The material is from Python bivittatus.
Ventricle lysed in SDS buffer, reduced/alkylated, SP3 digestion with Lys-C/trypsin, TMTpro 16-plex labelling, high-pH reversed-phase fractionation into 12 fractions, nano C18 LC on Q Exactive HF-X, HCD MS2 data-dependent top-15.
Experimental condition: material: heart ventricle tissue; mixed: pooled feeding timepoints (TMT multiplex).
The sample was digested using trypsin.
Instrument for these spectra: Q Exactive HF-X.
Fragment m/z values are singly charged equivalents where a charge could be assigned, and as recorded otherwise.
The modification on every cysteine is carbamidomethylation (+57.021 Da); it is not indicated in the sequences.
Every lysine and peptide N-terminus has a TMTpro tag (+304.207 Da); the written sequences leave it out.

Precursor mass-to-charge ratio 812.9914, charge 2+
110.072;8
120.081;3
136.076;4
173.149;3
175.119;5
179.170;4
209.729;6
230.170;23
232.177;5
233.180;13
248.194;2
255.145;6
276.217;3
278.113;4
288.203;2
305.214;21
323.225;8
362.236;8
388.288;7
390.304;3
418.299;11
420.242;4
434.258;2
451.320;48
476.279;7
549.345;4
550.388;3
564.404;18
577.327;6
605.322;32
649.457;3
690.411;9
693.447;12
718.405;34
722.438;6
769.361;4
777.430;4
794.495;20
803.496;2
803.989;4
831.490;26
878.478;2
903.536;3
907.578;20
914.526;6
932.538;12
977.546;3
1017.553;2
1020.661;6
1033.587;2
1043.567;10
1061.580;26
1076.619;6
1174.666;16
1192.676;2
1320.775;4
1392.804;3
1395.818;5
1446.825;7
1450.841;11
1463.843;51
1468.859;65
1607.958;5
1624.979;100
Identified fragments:
| m/z | ion |
|---|---|
| 305.214 | intact tag |
| 362.236 | b1 |
| 451.320 | y1 |
| 476.279 | b2 |
| 564.404 | y2 |
| 577.327 | a3 |
| 605.322 | b3 |
| 690.411 | a4 |
| 693.447 | y3 |
| 718.405 | b4 |
| 794.495 | y4 |
| 803.496 | a5 |
| 803.989 | parent-H2O^2 |
| 831.490 | b5 |
| 907.578 | y5 |
| 914.526 | b6-H2O |
| 932.538 | b6 |
| 1020.661 | y6 |
| 1033.587 | a7 |
| 1043.567 | b7-H2O |
| 1061.580 | b7 |
| 1174.666 | b8 |
| 1624.979 | parent |
Ranked matches:
- GNEILTEIK (99%)
PTMs: only the fixed ones
Molecular formula: C60[13C]14H127N13[15N]4O22
Explained intensity: 58%
Bond coverage: 8 of 8
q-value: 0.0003
Protein's organism: Python bivittatus
Precursor neutral mass: 1623.968 Da
Residues whose order the peaks leave open: none